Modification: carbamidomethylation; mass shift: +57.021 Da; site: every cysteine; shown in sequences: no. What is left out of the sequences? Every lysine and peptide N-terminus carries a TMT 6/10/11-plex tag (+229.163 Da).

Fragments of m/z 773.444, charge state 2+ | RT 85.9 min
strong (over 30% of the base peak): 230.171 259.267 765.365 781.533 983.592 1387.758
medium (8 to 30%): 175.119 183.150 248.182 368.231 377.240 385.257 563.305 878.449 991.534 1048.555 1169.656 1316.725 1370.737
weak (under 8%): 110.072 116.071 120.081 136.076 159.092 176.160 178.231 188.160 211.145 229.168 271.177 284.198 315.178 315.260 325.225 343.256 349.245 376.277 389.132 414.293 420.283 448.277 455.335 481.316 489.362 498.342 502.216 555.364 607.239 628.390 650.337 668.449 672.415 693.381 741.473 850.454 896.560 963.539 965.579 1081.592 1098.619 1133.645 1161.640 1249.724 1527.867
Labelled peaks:
m/z 120.081: imm(F)
m/z 175.119: y1
m/z 183.150: LP-CO internal
m/z 211.145: LP internal
m/z 230.171: cleaved tag
m/z 271.177: y2-NH3
m/z 284.198: LIG internal
m/z 349.245: a1
m/z 368.231: y3-NH3
m/z 377.240: b1
m/z 385.257: y3
m/z 389.132: ADSD internal
m/z 420.283: a2
m/z 448.277: b2
m/z 481.316: y4-NH3
m/z 498.342: y4
m/z 555.364: y5
m/z 563.305: b3
m/z 650.337: b4
m/z 668.449: y6
m/z 765.365: b5
m/z 781.533: y7
m/z 850.454: a6
m/z 878.449: b6
m/z 896.560: y8
m/z 963.539: a7
m/z 965.579: y9-H2O
m/z 983.592: y9
m/z 991.534: b7
m/z 1048.555: b8
m/z 1081.592: y10-NH3
m/z 1098.619: y10
m/z 1133.645: a9
m/z 1161.640: b9
m/z 1169.656: y11
Best candidate: FADSDLIGLPIR
Estimated confidence: 99%
Elemental formula: C68[13C]4H117N16[15N]O20; Calculated mass: 1544.8765 Da; Share of listed intensity explained: 60%; Species: Bacillus subtilis; Order not fixed by the main ion series: P10-I11

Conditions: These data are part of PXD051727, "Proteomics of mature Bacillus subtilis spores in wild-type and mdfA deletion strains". The sample was sourced from Bacillus subtilis PY79. Recorded for this sample: strain: PY79; material: mature spores; extract: high pH reversed-phase peptide fraction; fraction: 5. The enzyme used for digestion was trypsin. MS instrument: Orbitrap Fusion.